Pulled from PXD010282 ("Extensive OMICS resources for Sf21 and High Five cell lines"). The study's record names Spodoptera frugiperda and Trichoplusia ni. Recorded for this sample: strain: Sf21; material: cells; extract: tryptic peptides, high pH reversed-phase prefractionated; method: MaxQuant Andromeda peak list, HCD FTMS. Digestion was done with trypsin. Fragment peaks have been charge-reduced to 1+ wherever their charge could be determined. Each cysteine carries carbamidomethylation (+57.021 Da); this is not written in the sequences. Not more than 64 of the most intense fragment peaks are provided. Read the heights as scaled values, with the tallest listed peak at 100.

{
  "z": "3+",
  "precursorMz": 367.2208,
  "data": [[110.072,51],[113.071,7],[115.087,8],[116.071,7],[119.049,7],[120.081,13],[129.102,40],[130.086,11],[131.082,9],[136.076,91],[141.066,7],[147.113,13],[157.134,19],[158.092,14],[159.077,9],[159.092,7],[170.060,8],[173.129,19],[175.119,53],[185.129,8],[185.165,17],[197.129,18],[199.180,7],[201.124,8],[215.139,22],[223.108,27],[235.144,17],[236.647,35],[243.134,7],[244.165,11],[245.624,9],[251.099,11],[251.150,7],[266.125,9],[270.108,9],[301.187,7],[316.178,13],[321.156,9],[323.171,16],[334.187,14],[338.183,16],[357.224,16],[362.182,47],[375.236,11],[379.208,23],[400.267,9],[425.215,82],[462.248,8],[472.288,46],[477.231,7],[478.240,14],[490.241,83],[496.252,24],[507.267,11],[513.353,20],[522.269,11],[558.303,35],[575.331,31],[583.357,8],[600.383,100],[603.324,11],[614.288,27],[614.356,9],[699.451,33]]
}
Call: IEGTVSLRPK (firm)
Chemical formula: C48H86N14O15 | Order not shown by the fragments: I1-E2, G3-T4
Peaks accounted for: y1-H2O = 129.102, y1-NH3 = 130.086, y1 = 147.113, a2 = 215.139, b2 = 243.134, y2 = 244.165, y3 = 400.267, y4 = 513.353, y5-NH3 = 583.357, y5 = 600.383, y6 = 699.451